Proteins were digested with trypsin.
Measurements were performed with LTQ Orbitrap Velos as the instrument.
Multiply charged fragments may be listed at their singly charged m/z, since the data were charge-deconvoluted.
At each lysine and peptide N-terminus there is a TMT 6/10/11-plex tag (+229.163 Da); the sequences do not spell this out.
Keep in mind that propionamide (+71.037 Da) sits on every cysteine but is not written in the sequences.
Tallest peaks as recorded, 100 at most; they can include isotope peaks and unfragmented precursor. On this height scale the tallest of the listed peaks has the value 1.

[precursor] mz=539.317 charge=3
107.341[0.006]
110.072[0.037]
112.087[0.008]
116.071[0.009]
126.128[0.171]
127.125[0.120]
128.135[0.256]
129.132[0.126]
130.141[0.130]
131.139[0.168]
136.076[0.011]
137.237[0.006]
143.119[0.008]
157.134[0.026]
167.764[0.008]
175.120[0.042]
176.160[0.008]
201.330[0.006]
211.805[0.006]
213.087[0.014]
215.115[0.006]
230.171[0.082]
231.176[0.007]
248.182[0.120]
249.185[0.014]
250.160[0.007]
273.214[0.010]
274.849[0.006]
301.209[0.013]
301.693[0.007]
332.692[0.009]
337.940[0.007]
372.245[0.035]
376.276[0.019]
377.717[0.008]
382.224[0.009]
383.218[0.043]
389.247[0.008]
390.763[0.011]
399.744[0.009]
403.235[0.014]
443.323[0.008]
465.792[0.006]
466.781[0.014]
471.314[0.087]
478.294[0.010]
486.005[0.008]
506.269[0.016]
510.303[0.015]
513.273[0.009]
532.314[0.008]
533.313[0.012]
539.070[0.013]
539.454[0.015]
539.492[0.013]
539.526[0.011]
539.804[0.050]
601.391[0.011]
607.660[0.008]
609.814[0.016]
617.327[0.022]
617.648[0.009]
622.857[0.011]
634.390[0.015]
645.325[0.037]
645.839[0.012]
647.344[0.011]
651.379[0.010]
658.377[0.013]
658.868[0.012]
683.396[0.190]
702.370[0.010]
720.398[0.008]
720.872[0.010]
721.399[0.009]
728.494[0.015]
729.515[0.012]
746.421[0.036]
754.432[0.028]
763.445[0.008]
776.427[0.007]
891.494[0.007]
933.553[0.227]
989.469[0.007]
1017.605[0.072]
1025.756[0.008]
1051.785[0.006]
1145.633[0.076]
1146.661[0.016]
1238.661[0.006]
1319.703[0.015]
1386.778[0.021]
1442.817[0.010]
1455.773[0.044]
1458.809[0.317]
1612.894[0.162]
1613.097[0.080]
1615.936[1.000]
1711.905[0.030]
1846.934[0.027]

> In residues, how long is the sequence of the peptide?
11 amino acid residues.

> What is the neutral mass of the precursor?
It is 1614.929 Da, since (m/z − 1.00728) × 3 gives that value.

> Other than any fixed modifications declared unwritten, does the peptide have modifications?
The answer is no.

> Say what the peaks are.
imm. R-NH3	112.087
reporter	126.128
reporter	127.125
reporter	128.135
reporter	129.132
reporter	130.141
reporter	131.139
y1	175.120
cleaved tag	230.171
cleaved tag iso1	231.176
a1	273.214
b1	301.209
b2	372.245
y4 2+	382.224
a3	443.323
b3	471.314
prec-H2O 3+	533.313
y9 2+	622.857
b9 2+	634.390
y10 2+	658.377
b5	683.396
y4-NH3	746.421
b6	754.432
y4	763.445
y6	933.553
y8	1145.633
prec	1615.936

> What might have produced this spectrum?
AAVPDAVGKCR (99%)

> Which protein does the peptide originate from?
Sodium/potassium-transporting ATPase subunit alpha-1 (Atp1a1, Q8VDN2), residues 597 to 607; number of other genes with the same peptide: 2.

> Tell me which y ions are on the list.
y1, y4, y6, y8, y9 and y10.

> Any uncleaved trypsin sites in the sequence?
1 missed, following K9.

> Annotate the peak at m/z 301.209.
What appears at m/z 301.209 is b1, namely the first residue (A), charge 1+.